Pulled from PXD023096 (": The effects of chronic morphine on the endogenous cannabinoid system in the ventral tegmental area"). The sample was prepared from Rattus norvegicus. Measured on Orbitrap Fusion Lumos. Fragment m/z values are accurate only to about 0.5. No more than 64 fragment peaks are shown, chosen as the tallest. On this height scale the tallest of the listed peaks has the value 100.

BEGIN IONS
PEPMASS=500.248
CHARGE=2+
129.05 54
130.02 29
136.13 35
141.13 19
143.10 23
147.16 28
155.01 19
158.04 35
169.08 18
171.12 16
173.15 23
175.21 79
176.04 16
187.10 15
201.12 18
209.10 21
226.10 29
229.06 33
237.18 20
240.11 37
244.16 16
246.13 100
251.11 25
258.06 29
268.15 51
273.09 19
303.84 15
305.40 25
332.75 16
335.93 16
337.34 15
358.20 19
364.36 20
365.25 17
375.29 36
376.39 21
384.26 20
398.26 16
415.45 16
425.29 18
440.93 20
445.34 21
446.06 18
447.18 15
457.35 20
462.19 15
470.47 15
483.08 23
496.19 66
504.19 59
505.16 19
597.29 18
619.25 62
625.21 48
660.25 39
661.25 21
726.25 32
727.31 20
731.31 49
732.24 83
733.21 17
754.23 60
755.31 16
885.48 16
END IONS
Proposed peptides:
* [-17.0265]-QRLDEEAR (firm)
PTMs: ammonia loss on the N-terminus
Formula: C40H66N14O16
Calculated mass: 998.4781 Da
Explained intensity: 42%
From protein: Neurofilament heavy polypeptide (Nefh, P16884)
Species: Rattus norvegicus
Observed mass: 998.481 Da
Explained peaks: 175.21: y1, 246.13: y2, 375.29: y3, 504.19: y4, 619.25: y5, 732.24: y6, 268.15: b2, 496.19: b4, 625.21: b5, 754.23: b6, 251.11: b2-17, 240.11: a2, 597.29: a5, 505.16: y4+i, 733.21: y6+i, 755.31: b6+i